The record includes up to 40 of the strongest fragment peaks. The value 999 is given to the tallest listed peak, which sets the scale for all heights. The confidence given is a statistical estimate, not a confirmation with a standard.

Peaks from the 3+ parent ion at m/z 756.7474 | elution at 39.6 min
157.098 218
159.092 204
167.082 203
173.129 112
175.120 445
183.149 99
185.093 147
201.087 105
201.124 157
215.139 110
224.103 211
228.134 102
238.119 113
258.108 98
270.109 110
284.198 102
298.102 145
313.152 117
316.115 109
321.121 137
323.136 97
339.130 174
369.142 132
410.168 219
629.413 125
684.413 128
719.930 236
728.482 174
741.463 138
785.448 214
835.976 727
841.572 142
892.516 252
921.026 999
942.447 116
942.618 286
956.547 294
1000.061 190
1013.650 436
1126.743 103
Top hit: DGPSAGITMATAIASALAGIPARR
Match confidence: 90%
Molecular formula: C96H166N30O31S
Calculated mass: 2267.2056 Da
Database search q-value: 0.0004
Protein: Lon protease (lon, A0A0K2GGH6)
Taxon: Nitrospira moscoviensis
Order taken from the database: D1-P3, T11-R23
Interpreted peaks: 157.098 (int(PS-CO)) | 167.082 (int(PS-H2O)) | 175.120 (y1) | 185.093 (int(PS)) | 215.139 (int(IT)) | 270.109 (b3) | 313.152 (int(GPSA)) | 339.130 (b4-H2O) | 410.168 (b5-H2O) | 684.413 (y14 2+) | 719.930 (y15 2+) | 785.448 (y16 2+) | 835.976 (y17 2+) | 892.516 (y18 2+) | 921.026 (y19 2+) | 956.547 (y20 2+) | 1000.061 (y21 2+)

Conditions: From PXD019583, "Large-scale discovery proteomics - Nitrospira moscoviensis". In terms of species, the sample is from Nitrospira moscoviensis. Sample conditions: strain: M-1; genome: NZ_CP011801.1; material: cells; medium: NOB mineral salts medium with nitrite; setting: membrane bioreactor, steady state; extract: membrane protein fraction (DDM solubilised). The enzyme used for digestion was trypsin. Instrument for these spectra: Q Exactive.